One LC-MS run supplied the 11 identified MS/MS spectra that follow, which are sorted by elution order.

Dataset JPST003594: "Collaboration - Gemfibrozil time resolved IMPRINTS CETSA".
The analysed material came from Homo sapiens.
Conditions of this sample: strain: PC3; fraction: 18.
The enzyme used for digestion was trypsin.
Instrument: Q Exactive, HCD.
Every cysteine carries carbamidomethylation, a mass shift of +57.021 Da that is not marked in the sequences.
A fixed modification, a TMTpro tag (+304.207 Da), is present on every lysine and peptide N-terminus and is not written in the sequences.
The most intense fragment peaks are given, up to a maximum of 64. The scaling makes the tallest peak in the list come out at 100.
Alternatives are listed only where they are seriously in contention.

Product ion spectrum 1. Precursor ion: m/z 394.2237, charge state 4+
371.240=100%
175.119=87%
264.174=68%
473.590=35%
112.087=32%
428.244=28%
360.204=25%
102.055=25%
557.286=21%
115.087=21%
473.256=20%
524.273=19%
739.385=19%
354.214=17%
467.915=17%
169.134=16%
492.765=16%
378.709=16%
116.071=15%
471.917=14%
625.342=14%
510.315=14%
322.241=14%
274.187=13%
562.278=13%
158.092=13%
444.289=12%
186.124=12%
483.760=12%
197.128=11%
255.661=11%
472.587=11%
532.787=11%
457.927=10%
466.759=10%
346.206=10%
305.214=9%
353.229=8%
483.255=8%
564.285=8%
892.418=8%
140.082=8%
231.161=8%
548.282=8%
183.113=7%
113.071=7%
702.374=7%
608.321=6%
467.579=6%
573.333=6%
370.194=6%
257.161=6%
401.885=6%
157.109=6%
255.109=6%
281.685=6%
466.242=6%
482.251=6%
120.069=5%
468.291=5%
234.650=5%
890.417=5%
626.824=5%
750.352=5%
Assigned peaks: 175.12 -> y1, 274.19 -> y2, 371.24 -> y3, 186.12 -> y3^2+, 264.17 -> y4^2+, 378.71 -> y6^2+, 428.24 -> y7^2+, 492.77 -> y8^2+, 557.29 -> y9^2+, 231.16 -> b1^2+, 360.20 -> b3^2+, 466.76 -> b5^2+, 524.27 -> b6^2+, 401.89 -> b7^3+, 157.11 -> y1-H2O, 158.09 -> y1-NH3, 257.16 -> y2-NH3, 353.23 -> y3-H2O, 354.21 -> y3-NH3, 510.32 -> y4-NH3, 255.66 -> y4-NH3^2+, 625.34 -> y5-NH3, 739.39 -> y6-NH3, 370.19 -> y6-NH3^2+, 483.76 -> y8-H2O^2+, 548.28 -> y9-H2O^2+, 573.33 -> b2-NH3, 702.37 -> b3-NH3, 169.13 -> int(PV-CO), 197.13 -> int(PV), 102.06 -> immonium E, 112.09 -> immonium R-NH3, 305.21 -> whole tag
Candidates, best first:
1. REEVNDRPVR (confident, 99%)
Source protein: Protein PRRC2C (PRRC2C, Q9Y520) | Organism: Homo sapiens | Measured neutral mass: 1572.866 Da

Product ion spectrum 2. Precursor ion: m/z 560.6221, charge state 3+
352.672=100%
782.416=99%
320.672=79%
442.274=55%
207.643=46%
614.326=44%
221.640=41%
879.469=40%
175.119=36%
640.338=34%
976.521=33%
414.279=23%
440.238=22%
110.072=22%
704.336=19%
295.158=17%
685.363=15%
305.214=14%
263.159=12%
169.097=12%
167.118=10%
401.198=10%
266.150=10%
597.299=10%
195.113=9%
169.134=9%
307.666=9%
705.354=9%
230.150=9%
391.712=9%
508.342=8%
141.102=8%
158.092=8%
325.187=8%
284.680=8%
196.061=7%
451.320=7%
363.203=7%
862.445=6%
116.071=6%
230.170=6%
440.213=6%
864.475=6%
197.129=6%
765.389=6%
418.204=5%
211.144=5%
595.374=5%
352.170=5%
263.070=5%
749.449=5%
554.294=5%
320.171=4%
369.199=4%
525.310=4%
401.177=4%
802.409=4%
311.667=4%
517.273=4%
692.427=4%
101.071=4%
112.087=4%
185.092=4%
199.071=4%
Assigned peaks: 175.12 -> y1, 418.20 -> y3, 517.27 -> y4, 614.33 -> y5, 307.67 -> y5^2+, 685.36 -> y6, 782.42 -> y7, 391.71 -> y7^2+, 879.47 -> y8, 440.24 -> y8^2+, 976.52 -> y9, 442.27 -> b1, 221.64 -> b1^2+, 295.16 -> b2^2+, 704.34 -> b3, 352.67 -> b3^2+, 401.20 -> b4^2+, 158.09 -> y1-NH3, 401.18 -> y3-NH3, 597.30 -> y5-NH3, 765.39 -> y7-NH3, 862.45 -> y8-NH3, 525.31 -> b2-CH4SO, 640.34 -> b3-CH4SO, 414.28 -> a1, 141.10 -> int(PA-CO), 167.12 -> int(PP-CO), 169.10 -> int(PA), 169.13 -> int(PV-CO), 195.11 -> int(PP), 197.13 -> int(PV), 263.07 -> int(M[+15.9949]D), 266.15 -> int(PPA), 325.19 -> int(PVQ), 363.20 -> int(PPPA), 440.21 -> int(PVQD), 101.07 -> immonium Q, 110.07 -> immonium H, 112.09 -> immonium R-NH3, 305.21 -> whole tag
Candidates, best first:
1. HM[+15.9949]DPPPAPVQDR (confident, 99%)
Source protein: Microtubule-associated protein 1B (MAP1B, P46821) | Organism: Homo sapiens | Measured neutral mass: 1678.844 Da

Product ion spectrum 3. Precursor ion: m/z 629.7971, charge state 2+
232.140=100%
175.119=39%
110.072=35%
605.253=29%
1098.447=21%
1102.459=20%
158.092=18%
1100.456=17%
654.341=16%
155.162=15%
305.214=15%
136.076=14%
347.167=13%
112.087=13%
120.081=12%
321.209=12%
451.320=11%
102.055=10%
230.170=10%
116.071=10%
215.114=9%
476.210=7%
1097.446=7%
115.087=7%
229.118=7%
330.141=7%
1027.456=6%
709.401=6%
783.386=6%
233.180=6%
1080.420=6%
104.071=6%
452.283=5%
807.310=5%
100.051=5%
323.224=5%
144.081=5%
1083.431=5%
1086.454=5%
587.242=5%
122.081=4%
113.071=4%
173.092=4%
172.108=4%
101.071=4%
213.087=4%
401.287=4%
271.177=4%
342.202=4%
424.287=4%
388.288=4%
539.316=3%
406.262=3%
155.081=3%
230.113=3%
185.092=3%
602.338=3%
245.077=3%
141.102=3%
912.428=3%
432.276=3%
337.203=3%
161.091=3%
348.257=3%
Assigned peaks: 175.12 -> y1, 232.14 -> y2, 347.17 -> y3, 476.21 -> y4, 605.25 -> y5, 807.31 -> y7, 452.28 -> b1, 539.32 -> b2, 654.34 -> b3, 783.39 -> b4, 912.43 -> b5, 1027.46 -> b6, 158.09 -> y1-NH3, 215.11 -> y2-NH3, 330.14 -> y3-NH3, 587.24 -> y5-H2O, 424.29 -> a1, 245.08 -> int(DE), 102.06 -> immonium E, 112.09 -> immonium R-NH3, 120.08 -> immonium F, 305.21 -> whole tag
Candidates, best first:
1. FSDEEDGR (confident, 99%)
Source protein: Protein PRRC2A (PRRC2A, P48634) | Organism: Homo sapiens | Measured neutral mass: 1257.580 Da

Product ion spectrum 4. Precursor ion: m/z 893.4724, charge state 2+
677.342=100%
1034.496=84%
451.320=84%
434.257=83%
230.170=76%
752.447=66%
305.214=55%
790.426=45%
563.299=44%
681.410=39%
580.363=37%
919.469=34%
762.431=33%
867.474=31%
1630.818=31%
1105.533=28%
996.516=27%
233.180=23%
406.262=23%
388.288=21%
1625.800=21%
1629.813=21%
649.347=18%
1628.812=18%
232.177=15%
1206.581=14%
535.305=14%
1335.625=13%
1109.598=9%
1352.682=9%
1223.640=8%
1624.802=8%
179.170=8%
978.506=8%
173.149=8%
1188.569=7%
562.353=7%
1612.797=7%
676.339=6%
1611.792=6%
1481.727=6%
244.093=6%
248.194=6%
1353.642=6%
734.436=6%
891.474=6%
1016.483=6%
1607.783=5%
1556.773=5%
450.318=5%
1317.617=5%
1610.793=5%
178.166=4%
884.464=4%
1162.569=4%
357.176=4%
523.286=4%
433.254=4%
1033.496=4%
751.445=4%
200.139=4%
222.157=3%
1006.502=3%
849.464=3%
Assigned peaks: 451.32 -> y1, 580.36 -> y2, 681.41 -> y3, 752.45 -> y4, 867.47 -> y5, 996.52 -> y6, 1109.60 -> y7, 1223.64 -> y8, 1352.68 -> y9, 434.26 -> b1, 563.30 -> b2, 677.34 -> b3, 790.43 -> b4, 919.47 -> b5, 1034.50 -> b6, 1105.53 -> b7, 1206.58 -> b8, 1335.63 -> b9, 562.35 -> y2-H2O, 734.44 -> y4-H2O, 849.46 -> y5-H2O, 978.51 -> y6-H2O, 1016.48 -> b6-H2O, 1188.57 -> b8-H2O, 1317.62 -> b9-H2O, 406.26 -> a1, 535.31 -> a2, 649.35 -> a3, 762.43 -> a4, 891.47 -> a5, 1006.50 -> a6, 884.46 -> p-H2O^2+, 244.09 -> int(EN), 357.18 -> int(ENI), 305.21 -> whole tag
Candidates, best first:
1. EENIEDATEK (confident, 99%)
Source protein: High mobility group nucleosome-binding domain-containing protein 5 (HMGN5, P82970) | Organism: Homo sapiens | Measured neutral mass: 1784.930 Da

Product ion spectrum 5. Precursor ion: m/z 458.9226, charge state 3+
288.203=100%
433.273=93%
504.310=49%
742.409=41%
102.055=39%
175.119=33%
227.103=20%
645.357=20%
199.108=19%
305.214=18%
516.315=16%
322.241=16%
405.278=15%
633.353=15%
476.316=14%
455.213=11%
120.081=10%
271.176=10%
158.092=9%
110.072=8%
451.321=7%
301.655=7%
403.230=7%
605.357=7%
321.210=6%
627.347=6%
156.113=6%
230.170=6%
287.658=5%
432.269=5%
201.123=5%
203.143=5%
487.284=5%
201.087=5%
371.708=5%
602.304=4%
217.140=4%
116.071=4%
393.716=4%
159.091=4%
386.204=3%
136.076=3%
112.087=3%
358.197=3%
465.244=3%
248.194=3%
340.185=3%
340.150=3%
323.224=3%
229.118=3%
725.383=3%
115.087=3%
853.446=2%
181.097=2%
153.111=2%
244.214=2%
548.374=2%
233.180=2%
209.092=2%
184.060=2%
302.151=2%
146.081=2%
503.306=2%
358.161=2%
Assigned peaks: 175.12 -> y1, 288.20 -> y2, 403.23 -> y3, 516.32 -> y4, 645.36 -> y5, 742.41 -> y6, 371.71 -> y6^2+, 433.27 -> b1, 504.31 -> b2, 633.35 -> b3, 158.09 -> y1-NH3, 271.18 -> y2-NH3, 386.20 -> y3-NH3, 627.35 -> y5-H2O, 725.38 -> y6-NH3, 853.45 -> y7-H2O, 487.28 -> b2-NH3, 405.28 -> a1, 476.32 -> a2, 605.36 -> a3, 199.11 -> int(EP-CO), 201.09 -> int(AE), 201.12 -> int(LD-CO), 209.09 -> int(EP-H2O), 227.10 -> int(EP), 229.12 -> int(LD), 340.15 -> int(ELD-H2O), 340.19 -> int(PEL), 358.16 -> int(ELD), 455.21 -> int(PELD), 102.06 -> immonium E, 112.09 -> immonium R-NH3, 305.21 -> whole tag
Candidates, best first:
1. QAEPELDLR (confident, 99%)
Source protein: Calpastatin (CAST, P20810) | Organism: Homo sapiens | Measured neutral mass: 1373.746 Da

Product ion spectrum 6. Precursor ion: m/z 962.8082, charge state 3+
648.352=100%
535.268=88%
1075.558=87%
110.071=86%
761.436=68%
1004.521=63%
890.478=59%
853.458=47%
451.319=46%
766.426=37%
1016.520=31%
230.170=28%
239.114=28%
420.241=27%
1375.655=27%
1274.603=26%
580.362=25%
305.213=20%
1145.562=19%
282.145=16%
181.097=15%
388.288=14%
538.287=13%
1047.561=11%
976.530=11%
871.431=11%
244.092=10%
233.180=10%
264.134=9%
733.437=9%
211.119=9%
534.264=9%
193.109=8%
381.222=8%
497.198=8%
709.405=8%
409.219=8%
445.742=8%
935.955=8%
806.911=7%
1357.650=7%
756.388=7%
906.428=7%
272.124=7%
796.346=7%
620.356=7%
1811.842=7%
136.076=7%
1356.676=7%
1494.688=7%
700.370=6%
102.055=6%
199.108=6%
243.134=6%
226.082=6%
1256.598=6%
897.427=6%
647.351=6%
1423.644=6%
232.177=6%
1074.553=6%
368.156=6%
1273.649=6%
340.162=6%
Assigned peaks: 451.32 -> y1, 580.36 -> y2, 709.41 -> y3, 766.43 -> y4, 853.46 -> y5, 1016.52 -> y6, 1145.56 -> y7, 1274.60 -> y8, 1375.66 -> y9, 906.43 -> y13^2+, 420.24 -> b1, 535.27 -> b2, 648.35 -> b3, 761.44 -> b4, 890.48 -> b5, 1004.52 -> b6, 1075.56 -> b7, 1273.65 -> b9, 756.39 -> b11^2+, 806.91 -> b12^2+, 871.43 -> b13^2+, 935.96 -> b14^2+, 1256.60 -> y8-H2O, 1357.65 -> y9-H2O, 897.43 -> y13-H2O^2+, 620.36 -> a3, 733.44 -> a4, 976.53 -> a6, 1047.56 -> a7, 181.10 -> int(PT-H2O), 199.11 -> int(PT), 211.12 -> int(TH-CO), 226.08 -> int(EN-H2O), 239.11 -> int(TH), 243.13 -> int(IE), 244.09 -> int(EN), 340.16 -> int(TTH), 368.16 -> int(HTE), 497.20 -> int(HTEE), 102.06 -> immonium E, 110.07 -> immonium H, 136.08 -> immonium Y, 305.21 -> whole tag
Candidates, best first:
1. DDIIENAPTTHTEEYSGEEK (confident, 99%)
Source protein: Protein arginine N-methyltransferase 5 (PRMT5, O14744) | Organism: Homo sapiens | Measured neutral mass: 2885.403 Da

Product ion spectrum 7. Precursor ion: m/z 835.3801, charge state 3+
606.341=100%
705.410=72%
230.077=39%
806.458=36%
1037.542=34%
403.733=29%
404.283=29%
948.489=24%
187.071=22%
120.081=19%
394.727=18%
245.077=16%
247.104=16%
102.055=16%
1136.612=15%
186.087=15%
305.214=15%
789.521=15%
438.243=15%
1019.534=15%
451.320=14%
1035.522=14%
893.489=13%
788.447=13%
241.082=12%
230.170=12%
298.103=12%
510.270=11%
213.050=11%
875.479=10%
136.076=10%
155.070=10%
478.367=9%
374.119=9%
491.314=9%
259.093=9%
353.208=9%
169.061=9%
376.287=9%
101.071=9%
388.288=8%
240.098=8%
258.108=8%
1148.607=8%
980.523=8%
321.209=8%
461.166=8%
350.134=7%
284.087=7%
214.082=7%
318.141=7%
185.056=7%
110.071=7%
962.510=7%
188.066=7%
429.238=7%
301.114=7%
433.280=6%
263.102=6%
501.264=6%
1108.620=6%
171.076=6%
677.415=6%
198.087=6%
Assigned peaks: 247.10 -> y2, 318.14 -> y3, 404.28 -> b1, 491.31 -> b2, 606.34 -> b3, 705.41 -> b4, 806.46 -> b5, 893.49 -> b6, 980.52 -> b7, 1037.54 -> b8, 1136.61 -> b9, 230.08 -> y2-NH3, 301.11 -> y3-NH3, 788.45 -> b5-H2O, 875.48 -> b6-H2O, 962.51 -> b7-H2O, 1019.53 -> b8-H2O, 376.29 -> a1, 677.42 -> a4, 1108.62 -> a9, 169.06 -> int(EG-H2O), 186.09 -> int(AN), 187.07 -> int(EG), 240.10 -> int(GEA-H2O), 241.08 -> int(EE-H2O), 245.08 -> int(DE), 258.11 -> int(GEA), 259.09 -> int(EE), 263.10 -> int(FD), 350.13 -> int(SFD), 374.12 -> int(DEE), 101.07 -> immonium Q, 102.06 -> immonium E, 120.08 -> immonium F, 305.21 -> whole tag
Candidates, best first:
1. VSDVTSSGVQSFDEEEGEANN (confident, 99%)
Source protein: Protein FAM131B (FAM131B, Q86XD5) | Organism: Homo sapiens | Measured neutral mass: 2503.118 Da

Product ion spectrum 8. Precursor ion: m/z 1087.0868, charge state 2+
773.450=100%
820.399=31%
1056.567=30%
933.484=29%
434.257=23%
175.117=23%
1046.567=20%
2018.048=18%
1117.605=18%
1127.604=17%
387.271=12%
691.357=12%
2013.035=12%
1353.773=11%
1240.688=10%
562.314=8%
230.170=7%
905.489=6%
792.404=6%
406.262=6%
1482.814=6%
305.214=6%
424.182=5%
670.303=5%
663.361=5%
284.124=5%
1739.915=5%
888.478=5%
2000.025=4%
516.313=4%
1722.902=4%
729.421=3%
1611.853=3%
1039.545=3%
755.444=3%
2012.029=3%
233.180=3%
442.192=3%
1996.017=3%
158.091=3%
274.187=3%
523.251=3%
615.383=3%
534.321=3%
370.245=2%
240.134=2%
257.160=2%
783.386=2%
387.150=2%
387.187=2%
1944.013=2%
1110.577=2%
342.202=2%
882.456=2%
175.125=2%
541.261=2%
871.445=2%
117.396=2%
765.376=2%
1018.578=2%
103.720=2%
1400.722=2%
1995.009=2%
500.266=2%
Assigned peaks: 175.12 -> y1, 274.19 -> y2, 387.27 -> y3, 516.31 -> y4, 615.38 -> y5, 773.45 -> y7, 888.48 -> y8, 1056.57 -> y10, 1127.60 -> y11, 1240.69 -> y12, 1353.77 -> y13, 1482.81 -> y14, 1611.85 -> y15, 1739.92 -> y16, 434.26 -> b1, 562.31 -> b2, 691.36 -> b3, 820.40 -> b4, 933.48 -> b5, 1046.57 -> b6, 1117.61 -> b7, 1400.72 -> b10, 158.09 -> y1-NH3, 257.16 -> y2-NH3, 370.25 -> y3-NH3, 755.44 -> y7-H2O, 871.45 -> y8-NH3, 1039.55 -> y10-NH3, 1110.58 -> y11-NH3, 1722.90 -> y16-NH3, 406.26 -> a1, 534.32 -> a2, 663.36 -> a3, 792.40 -> a4, 905.49 -> a5, 1018.58 -> a6, 240.13 -> int(APA), 284.12 -> int(PAD), 342.20 -> int(VEL), 387.15 -> int(QEE), 387.19 -> int(GTVE), 442.19 -> int(PADGT), 541.26 -> int(PADGTV), 305.21 -> whole tag
Candidates, best first:
1. EQEELLAPADGTVELVR (confident, 99%)
Source protein: Thymidine phosphorylase (TYMP, P19971) | Organism: Homo sapiens | Measured neutral mass: 2172.159 Da

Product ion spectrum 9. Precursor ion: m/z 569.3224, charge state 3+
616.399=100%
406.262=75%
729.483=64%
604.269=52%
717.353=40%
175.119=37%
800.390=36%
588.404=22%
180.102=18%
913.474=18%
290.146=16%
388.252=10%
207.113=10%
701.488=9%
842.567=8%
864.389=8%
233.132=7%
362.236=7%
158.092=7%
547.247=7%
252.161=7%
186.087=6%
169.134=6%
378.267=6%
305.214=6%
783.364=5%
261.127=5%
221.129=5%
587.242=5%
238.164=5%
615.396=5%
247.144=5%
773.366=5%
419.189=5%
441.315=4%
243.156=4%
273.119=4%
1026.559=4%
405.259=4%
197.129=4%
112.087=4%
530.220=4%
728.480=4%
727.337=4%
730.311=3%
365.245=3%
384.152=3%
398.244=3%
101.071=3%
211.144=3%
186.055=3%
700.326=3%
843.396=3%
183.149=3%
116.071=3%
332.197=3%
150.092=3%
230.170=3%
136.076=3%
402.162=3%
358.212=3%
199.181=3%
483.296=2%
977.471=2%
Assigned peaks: 175.12 -> y1, 290.15 -> y2, 419.19 -> y3, 547.25 -> y4, 604.27 -> y5, 717.35 -> y6, 864.39 -> y7, 977.47 -> y8, 406.26 -> b1, 616.40 -> b3, 729.48 -> b4, 842.57 -> b5, 158.09 -> y1-NH3, 273.12 -> y2-NH3, 402.16 -> y3-NH3, 530.22 -> y4-NH3, 587.24 -> y5-NH3, 700.33 -> y6-NH3, 800.39 -> y7-CH4SO, 913.47 -> y8-CH4SO, 1026.56 -> y9-CH4SO, 378.27 -> a1, 588.40 -> a3, 701.49 -> a4, 183.15 -> int(PL-CO), 186.09 -> int(GQ), 211.14 -> int(PL), 233.13 -> int(LM[+15.9949]-CO), 261.13 -> int(LM[+15.9949]), 101.07 -> immonium Q, 112.09 -> immonium R-NH3, 305.21 -> whole tag
Candidates, best first:
1. TPLLLM[+15.9949]LGQEDR (confident, 99%)
Source protein: Acylamino-acid-releasing enzyme (APEH, P13798) | Organism: Homo sapiens | Measured neutral mass: 1704.945 Da

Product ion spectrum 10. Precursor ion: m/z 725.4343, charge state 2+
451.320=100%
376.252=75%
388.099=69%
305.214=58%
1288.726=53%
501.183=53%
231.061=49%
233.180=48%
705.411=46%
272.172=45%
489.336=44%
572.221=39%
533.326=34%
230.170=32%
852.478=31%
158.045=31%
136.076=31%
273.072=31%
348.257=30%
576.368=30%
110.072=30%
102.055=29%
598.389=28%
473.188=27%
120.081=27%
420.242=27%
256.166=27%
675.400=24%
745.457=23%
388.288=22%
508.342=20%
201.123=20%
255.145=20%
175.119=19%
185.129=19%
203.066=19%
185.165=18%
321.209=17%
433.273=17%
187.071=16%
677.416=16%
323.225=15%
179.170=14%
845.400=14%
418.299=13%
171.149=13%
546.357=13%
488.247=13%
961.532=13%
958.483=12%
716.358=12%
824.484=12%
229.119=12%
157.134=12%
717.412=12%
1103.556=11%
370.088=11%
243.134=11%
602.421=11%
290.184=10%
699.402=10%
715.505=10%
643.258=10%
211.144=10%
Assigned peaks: 451.32 -> y1, 598.39 -> y2, 745.46 -> y3, 961.53 -> y5, 376.25 -> b1, 489.34 -> b2, 576.37 -> b3, 705.41 -> b4, 852.48 -> b5, 348.26 -> a1, 677.42 -> a4, 824.48 -> a5, 102.06 -> immonium E, 120.08 -> immonium F, 305.21 -> whole tag
Candidates, best first:
1. ALSEFFK (confident, 99%)
Source protein: Isoform 8 of Filamin-B (FLNB, O75369-8) | Organism: Homo sapiens | Measured neutral mass: 1448.854 Da

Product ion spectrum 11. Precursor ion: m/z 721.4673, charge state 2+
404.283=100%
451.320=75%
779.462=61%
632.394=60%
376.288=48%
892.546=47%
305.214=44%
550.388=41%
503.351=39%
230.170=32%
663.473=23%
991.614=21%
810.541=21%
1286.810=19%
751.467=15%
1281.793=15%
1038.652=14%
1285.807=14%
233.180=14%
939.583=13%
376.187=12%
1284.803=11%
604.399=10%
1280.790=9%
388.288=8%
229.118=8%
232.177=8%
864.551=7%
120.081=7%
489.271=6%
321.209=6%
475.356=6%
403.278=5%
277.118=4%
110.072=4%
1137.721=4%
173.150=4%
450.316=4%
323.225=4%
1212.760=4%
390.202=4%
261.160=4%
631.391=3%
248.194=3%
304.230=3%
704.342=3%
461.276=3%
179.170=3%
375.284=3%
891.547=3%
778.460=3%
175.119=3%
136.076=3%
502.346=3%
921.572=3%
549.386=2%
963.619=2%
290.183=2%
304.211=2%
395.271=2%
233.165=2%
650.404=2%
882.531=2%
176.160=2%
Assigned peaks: 451.32 -> y1, 550.39 -> y2, 663.47 -> y3, 810.54 -> y4, 939.58 -> y5, 1038.65 -> y6, 404.28 -> b1, 503.35 -> b2, 632.39 -> b3, 779.46 -> b4, 892.55 -> b5, 991.61 -> b6, 921.57 -> y5-H2O, 376.29 -> a1, 475.36 -> a2, 604.40 -> a3, 751.47 -> a4, 864.55 -> a5, 963.62 -> a6, 229.12 -> int(VE), 233.17 -> int(FL-CO), 261.16 -> int(FL), 277.12 -> int(EF), 376.19 -> int(VEF), 390.20 -> int(EFL), 489.27 -> int(VEFL), 120.08 -> immonium F, 305.21 -> whole tag
Candidates, best first:
1. VVEFLVK (confident, 99%)
Source protein: Cyclin-dependent kinase 4 inhibitor C (CDKN2C, P42773) | Organism: Homo sapiens | Measured neutral mass: 1440.920 Da